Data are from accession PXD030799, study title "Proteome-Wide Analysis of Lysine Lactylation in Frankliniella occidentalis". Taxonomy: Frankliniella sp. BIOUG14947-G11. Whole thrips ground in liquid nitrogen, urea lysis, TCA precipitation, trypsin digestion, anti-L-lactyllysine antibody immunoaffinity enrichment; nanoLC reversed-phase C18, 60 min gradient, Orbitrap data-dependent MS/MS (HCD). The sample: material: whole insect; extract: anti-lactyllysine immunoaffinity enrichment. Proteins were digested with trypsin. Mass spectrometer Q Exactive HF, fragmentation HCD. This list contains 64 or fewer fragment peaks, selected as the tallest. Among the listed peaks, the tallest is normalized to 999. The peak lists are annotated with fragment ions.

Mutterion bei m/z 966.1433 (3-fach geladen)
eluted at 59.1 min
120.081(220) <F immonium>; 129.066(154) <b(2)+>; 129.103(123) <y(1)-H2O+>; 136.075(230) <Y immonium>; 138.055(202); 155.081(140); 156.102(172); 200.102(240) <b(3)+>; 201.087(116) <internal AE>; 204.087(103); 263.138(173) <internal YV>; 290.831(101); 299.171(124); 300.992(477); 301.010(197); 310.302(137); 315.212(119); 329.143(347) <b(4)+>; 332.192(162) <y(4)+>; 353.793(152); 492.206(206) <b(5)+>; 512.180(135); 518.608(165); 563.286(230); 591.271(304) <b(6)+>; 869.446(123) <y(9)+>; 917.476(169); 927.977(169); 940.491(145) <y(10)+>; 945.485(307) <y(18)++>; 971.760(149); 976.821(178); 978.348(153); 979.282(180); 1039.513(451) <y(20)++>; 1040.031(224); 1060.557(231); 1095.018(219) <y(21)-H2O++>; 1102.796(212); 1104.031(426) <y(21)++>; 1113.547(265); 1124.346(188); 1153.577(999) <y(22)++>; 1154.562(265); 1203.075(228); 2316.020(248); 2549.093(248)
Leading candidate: AGAEYVVESTGVFTTTEK[hydroxyisobutyryl]ASAHLEGGAK, speculative
Observed mass: 2895.408 Da